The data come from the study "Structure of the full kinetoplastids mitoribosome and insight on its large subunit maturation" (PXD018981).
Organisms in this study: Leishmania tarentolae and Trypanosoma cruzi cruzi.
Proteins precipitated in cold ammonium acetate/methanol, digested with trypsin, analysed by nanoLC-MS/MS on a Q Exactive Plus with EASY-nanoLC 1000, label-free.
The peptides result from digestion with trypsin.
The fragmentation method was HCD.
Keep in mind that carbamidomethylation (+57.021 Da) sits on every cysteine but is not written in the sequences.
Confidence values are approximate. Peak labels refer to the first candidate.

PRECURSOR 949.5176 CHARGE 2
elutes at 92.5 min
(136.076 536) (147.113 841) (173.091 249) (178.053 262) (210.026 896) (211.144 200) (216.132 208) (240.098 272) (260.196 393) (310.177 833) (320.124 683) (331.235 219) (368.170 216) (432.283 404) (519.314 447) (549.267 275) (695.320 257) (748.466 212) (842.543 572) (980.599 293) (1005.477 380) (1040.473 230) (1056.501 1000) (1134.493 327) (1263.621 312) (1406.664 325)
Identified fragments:
147.113 → y1 +K
260.196 → y2 +L
331.235 → y3 +A
432.283 → y4 +T
519.314 → y5 +S
842.543 → y8 +PLL
1056.501 → b8
Peptide call: VMRFEQQHPLLSTALK - 90%
Modifications: none
Calculated mass: 1897.0244 Da
Precursor error: -2.0 ppm
Explained intensity: 36%
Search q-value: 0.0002
Organism: Leishmania tarentolae